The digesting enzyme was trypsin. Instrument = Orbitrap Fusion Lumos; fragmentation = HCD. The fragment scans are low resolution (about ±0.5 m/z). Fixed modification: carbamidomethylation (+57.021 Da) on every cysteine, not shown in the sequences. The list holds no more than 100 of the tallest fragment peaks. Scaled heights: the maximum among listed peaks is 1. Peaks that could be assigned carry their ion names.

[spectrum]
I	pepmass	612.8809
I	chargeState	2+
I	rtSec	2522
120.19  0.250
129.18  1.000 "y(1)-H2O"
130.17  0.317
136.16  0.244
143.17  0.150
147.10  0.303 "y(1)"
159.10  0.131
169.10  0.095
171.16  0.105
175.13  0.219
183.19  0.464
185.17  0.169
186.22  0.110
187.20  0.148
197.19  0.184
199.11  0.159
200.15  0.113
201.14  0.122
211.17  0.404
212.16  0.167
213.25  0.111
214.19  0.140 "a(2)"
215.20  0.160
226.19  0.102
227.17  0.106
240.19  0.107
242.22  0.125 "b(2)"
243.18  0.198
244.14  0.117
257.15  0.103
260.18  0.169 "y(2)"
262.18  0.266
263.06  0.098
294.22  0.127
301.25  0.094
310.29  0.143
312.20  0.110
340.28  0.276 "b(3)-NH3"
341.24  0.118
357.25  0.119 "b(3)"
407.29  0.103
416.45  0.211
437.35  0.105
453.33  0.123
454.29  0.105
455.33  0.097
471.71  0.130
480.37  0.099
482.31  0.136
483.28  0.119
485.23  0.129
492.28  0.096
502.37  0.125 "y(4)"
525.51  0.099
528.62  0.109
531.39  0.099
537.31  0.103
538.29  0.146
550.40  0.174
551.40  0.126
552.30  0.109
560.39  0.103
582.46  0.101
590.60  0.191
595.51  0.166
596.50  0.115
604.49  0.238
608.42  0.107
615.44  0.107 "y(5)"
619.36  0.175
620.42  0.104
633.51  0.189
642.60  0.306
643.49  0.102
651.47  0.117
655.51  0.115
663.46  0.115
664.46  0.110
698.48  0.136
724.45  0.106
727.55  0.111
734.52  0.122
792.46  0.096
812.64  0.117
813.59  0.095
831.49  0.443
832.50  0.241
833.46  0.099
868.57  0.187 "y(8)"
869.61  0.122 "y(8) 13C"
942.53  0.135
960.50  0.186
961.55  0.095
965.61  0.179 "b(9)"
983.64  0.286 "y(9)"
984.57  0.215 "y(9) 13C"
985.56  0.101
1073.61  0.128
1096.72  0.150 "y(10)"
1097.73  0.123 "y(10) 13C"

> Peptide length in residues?
Residues: 11.

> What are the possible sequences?
#1 KIDGPVLLEIK, 0.99

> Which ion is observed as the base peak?
The peak at m/z 129.18 is y(1)-H2O: the last residue (K), charge 1+ after loss of water.